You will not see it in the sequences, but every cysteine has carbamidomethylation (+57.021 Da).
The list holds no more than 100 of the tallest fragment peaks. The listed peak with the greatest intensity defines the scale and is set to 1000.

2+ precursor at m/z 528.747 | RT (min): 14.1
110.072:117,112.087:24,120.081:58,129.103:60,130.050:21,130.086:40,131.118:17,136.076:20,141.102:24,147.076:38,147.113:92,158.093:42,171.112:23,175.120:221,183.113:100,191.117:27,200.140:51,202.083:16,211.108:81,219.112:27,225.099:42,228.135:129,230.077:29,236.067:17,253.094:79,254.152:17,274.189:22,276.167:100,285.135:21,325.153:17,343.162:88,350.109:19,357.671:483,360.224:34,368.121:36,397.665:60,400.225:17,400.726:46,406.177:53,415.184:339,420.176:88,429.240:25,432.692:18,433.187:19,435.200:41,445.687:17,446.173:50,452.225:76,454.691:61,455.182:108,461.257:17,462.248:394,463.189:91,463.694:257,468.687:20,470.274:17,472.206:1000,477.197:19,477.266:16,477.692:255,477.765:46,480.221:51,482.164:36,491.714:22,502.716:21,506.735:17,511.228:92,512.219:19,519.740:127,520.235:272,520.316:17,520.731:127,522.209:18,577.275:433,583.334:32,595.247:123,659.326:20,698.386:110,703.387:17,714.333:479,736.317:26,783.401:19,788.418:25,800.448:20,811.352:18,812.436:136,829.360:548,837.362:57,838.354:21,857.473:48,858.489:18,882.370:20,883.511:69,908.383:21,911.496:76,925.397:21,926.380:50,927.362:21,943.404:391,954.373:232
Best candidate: INDHDWTR
Assignment confidence: 99%
Formula: C45H65N15O15; Cleavages seen: 7 of 7; Protein match: Semenogelin-2 (SEMG2, Q02383); Location: 73-80; Organism: Homo sapiens; Stretches of unproven order: none
Identified fragments: 472.206 = y7 2+, 829.360 = y6, 357.671 = y5 2+, 714.333 = y5, 577.275 = y4, 462.248 = y3, 943.404 = y7, 415.184 = y6 2+, 520.235 = prec-NH3 2+, 463.694 = y7-NH3 2+, 175.120 = y1, 228.135 = b2, 519.740 = prec-H2O 2+, 595.247 = b5, 110.072 = imm H, 276.167 = y2, 343.162 = b3, 211.108 = b2-NH3, 253.094 = int DH, 452.225 = a4, 406.177 = y6-H2O 2+, 480.221 = b4, 200.140 = a2, 926.380 = y7-NH3, 158.093 = y1-NH3, 225.099 = int DH-CO, 368.121 = int DHD, 482.164 = int NDHD, 230.077 = int ND, 112.087 = imm R-NH3, 925.397 = y7-H2O, 882.370 = b7, 811.352 = y6-H2O, 325.153 = b3-H2O, 202.083 = int ND-CO

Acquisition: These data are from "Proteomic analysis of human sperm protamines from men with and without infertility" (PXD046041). Organism of origin: Homo sapiens. Sample details: material: sperm; extract: acid-extracted protamines, gel bands of protamine 1 and 2. Enzymatic digestion was performed using trypsin. The peptides were measured on Orbitrap Fusion Lumos.